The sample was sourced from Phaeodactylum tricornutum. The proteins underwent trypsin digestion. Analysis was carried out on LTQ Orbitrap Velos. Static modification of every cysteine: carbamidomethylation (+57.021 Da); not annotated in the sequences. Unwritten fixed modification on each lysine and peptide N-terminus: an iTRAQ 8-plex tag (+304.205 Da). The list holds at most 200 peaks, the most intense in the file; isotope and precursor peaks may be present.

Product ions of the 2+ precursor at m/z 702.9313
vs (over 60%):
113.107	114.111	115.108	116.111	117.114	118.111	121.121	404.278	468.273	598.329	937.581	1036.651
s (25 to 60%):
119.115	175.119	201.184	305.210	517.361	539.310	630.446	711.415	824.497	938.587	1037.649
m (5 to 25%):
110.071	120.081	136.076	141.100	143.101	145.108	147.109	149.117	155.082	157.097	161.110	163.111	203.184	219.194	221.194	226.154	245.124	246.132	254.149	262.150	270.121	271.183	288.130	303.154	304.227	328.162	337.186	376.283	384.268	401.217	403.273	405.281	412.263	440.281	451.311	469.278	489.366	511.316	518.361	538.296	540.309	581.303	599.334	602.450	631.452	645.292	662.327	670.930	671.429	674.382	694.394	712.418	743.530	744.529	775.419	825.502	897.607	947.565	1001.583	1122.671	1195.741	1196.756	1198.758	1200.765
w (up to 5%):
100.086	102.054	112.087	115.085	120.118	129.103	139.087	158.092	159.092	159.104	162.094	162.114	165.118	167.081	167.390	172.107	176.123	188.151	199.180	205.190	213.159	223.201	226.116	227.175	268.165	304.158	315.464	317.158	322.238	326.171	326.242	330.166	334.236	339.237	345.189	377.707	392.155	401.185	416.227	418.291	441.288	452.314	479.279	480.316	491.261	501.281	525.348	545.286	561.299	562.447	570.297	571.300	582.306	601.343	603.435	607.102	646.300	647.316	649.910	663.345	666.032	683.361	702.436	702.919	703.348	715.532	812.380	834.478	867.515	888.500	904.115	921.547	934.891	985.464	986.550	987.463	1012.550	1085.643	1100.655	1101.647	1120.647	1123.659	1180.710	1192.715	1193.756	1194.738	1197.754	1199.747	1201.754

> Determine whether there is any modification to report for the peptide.
Yes, as follows: oxidation on M8.

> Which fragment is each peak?
175.119 y1 +R
262.150 y2 +S
662.327 y6
775.419 y7 +L
888.500 y8 +L
1001.583 y9 +L
404.278 b1 +V
517.361 b2 +L
630.446 b3 +L
743.530 b4 +L
897.607 b6 +PG
158.092 y1-NH3
245.124 y2-NH3
345.189 y3-CH4SO
392.155 y3-NH3
598.329 y6-CH4SO
645.292 y6-NH3
711.415 y7-CH4SO
824.497 y8-CH4SO
937.581 y9-CH4SO
376.283 a1
489.366 a2
602.450 a3
715.532 a4
670.930 precursor-CH4SO++
254.149 int(PGV)
268.165 int(LPG)
401.185 int(PGVM(ox))
112.087 imm R-NH3
305.210 cleaved tag
113.107 reporter ion
114.111 reporter ion
115.108 reporter ion
116.111 reporter ion
117.114 reporter ion
118.111 reporter ion
119.115 reporter ion
120.118 reporter ion
121.121 reporter ion
176.123 y1 13C
405.281 b1 13C
518.361 b2 13C
599.334 y6-CH4SO 13C
631.452 b3 13C
646.300 y6-NH3 13C
671.429 precursor-CH4SO++ 13C
712.418 y7-CH4SO 13C
744.529 b4 13C
825.502 y8-CH4SO 13C
938.587 y9-CH4SO 13C

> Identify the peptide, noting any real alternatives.
  VLLLPGVM(ox)SR 99%